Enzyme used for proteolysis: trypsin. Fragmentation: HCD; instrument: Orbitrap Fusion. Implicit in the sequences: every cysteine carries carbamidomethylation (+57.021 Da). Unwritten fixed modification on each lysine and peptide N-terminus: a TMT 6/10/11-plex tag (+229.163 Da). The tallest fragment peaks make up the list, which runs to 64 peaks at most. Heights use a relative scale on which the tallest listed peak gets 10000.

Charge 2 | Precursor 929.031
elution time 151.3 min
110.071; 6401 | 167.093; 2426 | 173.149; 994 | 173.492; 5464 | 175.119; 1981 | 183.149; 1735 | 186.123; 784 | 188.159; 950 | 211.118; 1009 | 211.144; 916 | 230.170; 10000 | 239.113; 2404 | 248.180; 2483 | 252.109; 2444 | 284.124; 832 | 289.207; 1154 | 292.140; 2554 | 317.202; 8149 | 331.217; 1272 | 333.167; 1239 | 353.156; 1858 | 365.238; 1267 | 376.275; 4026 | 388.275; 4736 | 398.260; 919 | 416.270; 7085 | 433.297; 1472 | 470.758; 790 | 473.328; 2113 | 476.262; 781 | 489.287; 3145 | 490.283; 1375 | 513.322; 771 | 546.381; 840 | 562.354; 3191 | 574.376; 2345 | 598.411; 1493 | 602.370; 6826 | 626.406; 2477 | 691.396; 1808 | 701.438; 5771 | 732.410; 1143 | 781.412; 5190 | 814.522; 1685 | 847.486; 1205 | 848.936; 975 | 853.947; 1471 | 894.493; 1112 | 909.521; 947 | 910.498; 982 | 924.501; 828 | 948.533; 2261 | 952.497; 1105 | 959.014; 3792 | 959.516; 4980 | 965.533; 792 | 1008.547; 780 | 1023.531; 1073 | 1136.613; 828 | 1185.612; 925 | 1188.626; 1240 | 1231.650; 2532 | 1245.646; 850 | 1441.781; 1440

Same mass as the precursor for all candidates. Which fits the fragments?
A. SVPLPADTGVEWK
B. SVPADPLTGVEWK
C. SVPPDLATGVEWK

Select A (SVPLPADTGVEWK). The counts of b and y ions that match are 12 for A, 10 for B and 10 for C.

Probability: 99%
Identified fragments: whole tag = 230.170; int. PAD = 284.124; a1 = 289.207; b1 = 317.202; y1 = 376.275; a2 = 388.275; b2-18 = 398.260; b2 = 416.270; b3 = 513.322; y2 = 562.354; a4 = 598.411; b4 = 626.406; y3 = 691.396; y5 = 847.486; b7 = 909.521; y6 = 948.533; y9 = 1231.650; y11 = 1441.781